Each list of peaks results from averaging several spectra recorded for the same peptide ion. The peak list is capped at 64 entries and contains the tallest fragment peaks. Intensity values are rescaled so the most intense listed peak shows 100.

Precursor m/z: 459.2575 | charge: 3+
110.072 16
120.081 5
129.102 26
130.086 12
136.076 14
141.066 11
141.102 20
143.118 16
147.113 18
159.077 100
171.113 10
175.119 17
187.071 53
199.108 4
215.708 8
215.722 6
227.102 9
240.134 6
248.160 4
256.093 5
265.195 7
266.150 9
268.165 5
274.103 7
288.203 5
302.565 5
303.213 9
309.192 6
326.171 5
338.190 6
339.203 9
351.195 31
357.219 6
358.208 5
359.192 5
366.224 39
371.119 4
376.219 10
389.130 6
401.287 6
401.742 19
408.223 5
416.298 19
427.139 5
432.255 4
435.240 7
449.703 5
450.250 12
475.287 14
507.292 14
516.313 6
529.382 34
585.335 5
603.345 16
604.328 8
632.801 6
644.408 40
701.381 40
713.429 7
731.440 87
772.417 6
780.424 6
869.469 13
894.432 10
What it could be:
- VAPAPAPAPEVQTK | 99%
Modified residues: none | Calculated mass: 1374.7507 Da | Bonds covered: 9 of 13 | Protein: Outer membrane protein A (ompA, P0A910) | Residues: 200-213 | Protein's organism: Escherichia coli | Order not shown by the fragments: V1-A2, P5-A6, P7-A8, P9-E10
Fragment matches:
ion	m/z
y1-H2O	129.102
y1-NH3	130.086
a2	143.118
y1	147.113
b2	171.113
internal APA	240.134
y2	248.160
internal PAP	266.150
b3	268.165
internal PEV	326.171
b4	339.203
y6 2+	351.195
y3-H2O	358.208
y3-NH3	359.192
y3	376.219
y8 2+	435.240
y4	475.287
b6	507.292
y6	701.381
y8	869.469

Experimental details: Sample origin: Escherichia coli. Fragmentation was carried out by HCD.